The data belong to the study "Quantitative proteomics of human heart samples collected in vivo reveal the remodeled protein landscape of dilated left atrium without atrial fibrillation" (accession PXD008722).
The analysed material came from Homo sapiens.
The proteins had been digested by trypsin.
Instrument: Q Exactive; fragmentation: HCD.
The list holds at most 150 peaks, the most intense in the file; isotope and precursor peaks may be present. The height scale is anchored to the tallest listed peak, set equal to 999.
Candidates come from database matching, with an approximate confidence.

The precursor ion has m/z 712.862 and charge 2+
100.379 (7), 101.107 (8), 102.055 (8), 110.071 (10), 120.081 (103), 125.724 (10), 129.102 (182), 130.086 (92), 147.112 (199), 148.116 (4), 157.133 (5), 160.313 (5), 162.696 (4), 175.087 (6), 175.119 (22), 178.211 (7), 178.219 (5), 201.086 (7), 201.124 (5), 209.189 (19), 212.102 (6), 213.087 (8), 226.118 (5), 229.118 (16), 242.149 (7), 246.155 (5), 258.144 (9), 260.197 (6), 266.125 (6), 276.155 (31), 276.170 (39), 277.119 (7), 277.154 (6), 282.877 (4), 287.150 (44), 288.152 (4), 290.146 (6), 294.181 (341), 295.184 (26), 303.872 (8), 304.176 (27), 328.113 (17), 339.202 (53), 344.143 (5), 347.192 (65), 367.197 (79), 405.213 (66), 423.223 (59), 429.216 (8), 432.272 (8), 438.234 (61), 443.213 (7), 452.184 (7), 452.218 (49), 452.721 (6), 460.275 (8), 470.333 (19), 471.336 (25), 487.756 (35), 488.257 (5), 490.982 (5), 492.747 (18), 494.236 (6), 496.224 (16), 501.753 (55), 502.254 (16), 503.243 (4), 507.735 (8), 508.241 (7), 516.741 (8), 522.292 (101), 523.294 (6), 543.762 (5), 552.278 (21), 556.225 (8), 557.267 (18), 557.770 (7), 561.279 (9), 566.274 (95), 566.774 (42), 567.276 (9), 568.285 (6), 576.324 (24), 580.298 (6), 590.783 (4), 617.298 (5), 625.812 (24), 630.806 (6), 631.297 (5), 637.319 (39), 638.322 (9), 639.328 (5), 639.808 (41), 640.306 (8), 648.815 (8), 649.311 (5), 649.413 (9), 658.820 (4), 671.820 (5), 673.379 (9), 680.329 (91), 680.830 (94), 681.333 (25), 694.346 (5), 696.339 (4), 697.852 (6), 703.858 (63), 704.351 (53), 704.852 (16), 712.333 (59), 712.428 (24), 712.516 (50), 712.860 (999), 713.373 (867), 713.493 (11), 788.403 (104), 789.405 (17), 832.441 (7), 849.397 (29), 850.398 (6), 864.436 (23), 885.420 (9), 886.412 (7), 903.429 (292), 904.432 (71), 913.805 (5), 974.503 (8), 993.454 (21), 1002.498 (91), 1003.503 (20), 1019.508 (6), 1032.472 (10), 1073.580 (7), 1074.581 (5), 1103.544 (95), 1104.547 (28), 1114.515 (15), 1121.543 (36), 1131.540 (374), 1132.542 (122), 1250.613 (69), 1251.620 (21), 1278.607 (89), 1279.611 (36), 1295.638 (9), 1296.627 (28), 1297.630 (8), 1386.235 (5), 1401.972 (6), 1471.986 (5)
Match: FRKGSPDDVEFK
Confidence: almost certain
Mods: none; Calculated mass: 1423.7096 Da; Share of listed intensity explained: 69%
Labelled peaks: 101.11 Imm-K, 102.06 Imm-E, 120.08 Imm-F, 129.10 y1-H2O, 130.09 y1-NH3, 147.11 y1, 148.12 y1 13C, 201.12 VE-CO internal, 213.09 PD internal, 229.12 VE internal, 276.17 y2-H2O, 277.12 EF internal, 277.15 y2-NH3, 287.15 b2-NH3, 288.15 b2-NH3 13C, 294.18 y2, 295.18 y2 13C, 304.18 b2, 328.11 PDD internal, 344.14 DVE internal, 405.21 y3-H2O, 423.22 y3, 432.27 b3, 443.21 b8-H2O++, 452.22 b8++, 452.72 b8++ 13C, 492.75 b9-H2O++, 501.75 b9++, 502.25 b9++ 13C, 522.29 y4, 523.29 y4 13C, 556.23 PDDVE internal, 557.27 b10-H2O++, 557.77 b10-H2O++ 13C, 561.28 y10++, 566.27 b10++, 566.77 b10++ 13C, 567.28 b10++ 13C2, 576.32 b5, 630.81 b11-H2O++, 631.30 b11-NH3++, 637.32 y5, 638.32 y5 13C, 639.33 y5 13C2, 639.81 b11++, 640.31 b11++ 13C, 673.38 b6, 703.86 precursor-H2O++, 704.35 precursor-NH3++, 704.85 precursor-NH3++ 13C, 712.86 precursor++, 788.40 b7, 789.41 b7 13C, 849.40 y7, 850.40 y7 13C, 885.42 b8-H2O, 903.43 b8, 904.43 b8 13C, 974.50 a9, 993.45 y9, 1002.50 b9, 1003.50 b9 13C, 1103.54 y10-H2O, 1104.55 y10-H2O 13C, 1114.52 b10-NH3, 1121.54 y10, 1131.54 b10, 1132.54 b10 13C, 1250.61 a11, 1251.62 a11 13C, 1278.61 b11, 1279.61 b11 13C